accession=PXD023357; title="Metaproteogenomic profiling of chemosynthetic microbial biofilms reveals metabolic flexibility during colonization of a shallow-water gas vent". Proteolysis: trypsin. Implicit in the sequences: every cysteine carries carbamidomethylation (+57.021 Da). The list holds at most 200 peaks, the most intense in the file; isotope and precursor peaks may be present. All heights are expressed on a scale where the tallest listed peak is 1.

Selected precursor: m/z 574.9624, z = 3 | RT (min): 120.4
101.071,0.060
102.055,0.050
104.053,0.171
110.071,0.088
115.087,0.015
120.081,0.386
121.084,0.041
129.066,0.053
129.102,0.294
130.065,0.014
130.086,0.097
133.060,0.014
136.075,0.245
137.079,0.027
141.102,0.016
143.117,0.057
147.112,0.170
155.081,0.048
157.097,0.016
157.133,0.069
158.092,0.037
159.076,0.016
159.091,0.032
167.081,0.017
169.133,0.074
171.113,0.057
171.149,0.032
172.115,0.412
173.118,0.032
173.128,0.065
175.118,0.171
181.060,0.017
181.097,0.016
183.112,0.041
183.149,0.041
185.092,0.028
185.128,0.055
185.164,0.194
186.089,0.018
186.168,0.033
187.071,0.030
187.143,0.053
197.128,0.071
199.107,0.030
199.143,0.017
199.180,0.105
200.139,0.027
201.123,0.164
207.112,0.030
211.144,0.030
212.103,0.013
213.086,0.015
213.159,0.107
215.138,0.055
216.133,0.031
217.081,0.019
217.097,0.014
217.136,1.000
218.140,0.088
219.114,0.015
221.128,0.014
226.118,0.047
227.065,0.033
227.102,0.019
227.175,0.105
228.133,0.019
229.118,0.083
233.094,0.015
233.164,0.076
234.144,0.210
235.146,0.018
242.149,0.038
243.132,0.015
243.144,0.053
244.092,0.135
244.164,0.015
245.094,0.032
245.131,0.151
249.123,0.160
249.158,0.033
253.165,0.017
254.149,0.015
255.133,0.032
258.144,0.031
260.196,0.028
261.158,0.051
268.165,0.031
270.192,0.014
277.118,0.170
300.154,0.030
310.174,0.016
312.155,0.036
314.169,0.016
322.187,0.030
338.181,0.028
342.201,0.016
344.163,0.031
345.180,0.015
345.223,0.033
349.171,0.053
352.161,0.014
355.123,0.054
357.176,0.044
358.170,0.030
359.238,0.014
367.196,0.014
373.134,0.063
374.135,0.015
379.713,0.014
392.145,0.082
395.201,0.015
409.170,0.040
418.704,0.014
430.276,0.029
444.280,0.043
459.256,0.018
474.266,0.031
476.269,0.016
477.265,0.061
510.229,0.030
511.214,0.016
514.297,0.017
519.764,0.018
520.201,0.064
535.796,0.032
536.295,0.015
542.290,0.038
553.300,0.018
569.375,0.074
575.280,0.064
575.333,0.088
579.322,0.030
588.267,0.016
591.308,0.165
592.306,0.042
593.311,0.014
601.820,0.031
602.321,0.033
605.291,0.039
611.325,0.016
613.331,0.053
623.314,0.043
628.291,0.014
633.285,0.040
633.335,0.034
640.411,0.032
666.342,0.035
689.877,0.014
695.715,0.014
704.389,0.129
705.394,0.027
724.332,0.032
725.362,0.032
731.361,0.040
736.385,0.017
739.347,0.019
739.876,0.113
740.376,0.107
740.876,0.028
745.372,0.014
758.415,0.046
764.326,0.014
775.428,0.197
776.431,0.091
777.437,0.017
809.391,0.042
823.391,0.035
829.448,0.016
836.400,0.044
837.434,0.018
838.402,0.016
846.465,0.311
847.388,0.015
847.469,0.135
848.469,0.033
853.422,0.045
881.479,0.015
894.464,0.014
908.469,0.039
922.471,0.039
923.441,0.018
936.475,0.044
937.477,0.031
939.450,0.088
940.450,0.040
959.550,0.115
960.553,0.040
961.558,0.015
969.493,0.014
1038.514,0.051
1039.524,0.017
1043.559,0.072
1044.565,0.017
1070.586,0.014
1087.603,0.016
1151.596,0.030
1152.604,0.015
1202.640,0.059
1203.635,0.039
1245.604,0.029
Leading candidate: MIFEDQLAAIKNDSK
Confidence: 98%
Mods: none
Chemical formula: C75H123N19O25S
Explained intensity: 44%
Cleavages seen: 12 of 14
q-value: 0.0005
Labelled peaks:
imm Q: 101.071
imm E: 102.055
imm M: 104.053
imm F: 120.081
imm F isotope: 121.084
y_1-18: 129.102
y_1-17: 130.086
y_1: 147.112
y_2-18: 216.133
a_2: 217.136
a_2 isotope: 218.140
y_2: 234.144
y_2 isotope: 235.146
b_2: 245.131
y_3: 349.171
internal-EDQ-18: 355.123
internal-DQL: 357.176
internal-KND: 358.170
internal-EDQ: 373.134
internal-FED-18: 374.135
internal-FED: 392.145
internal-FEDQ: 520.201
y_10-17^2: 535.796
y_10-17^2 isotope: 536.295
y_5: 591.308
y_5 isotope: 592.306
y_5 2nd isotope: 593.311
y_11^2: 601.820
y_11^2 isotope: 602.321
y_12^2: 666.342
y_6: 704.389
y_6 isotope: 705.394
y_13-17^2: 731.361
y_13^2: 739.876
y_13^2 isotope: 740.376
y_13^2 2nd isotope: 740.876
b_13^2: 745.372
b_6: 764.326
y_7: 775.428
y_7 isotope: 776.431
y_7 2nd isotope: 777.437
y_8: 846.465
y_8 isotope: 847.469
y_8 2nd isotope: 848.469
y_9: 959.550
y_9 isotope: 960.553
y_9 2nd isotope: 961.558
y_10-17: 1070.586
y_10: 1087.603
y_11: 1202.640
y_11 isotope: 1203.635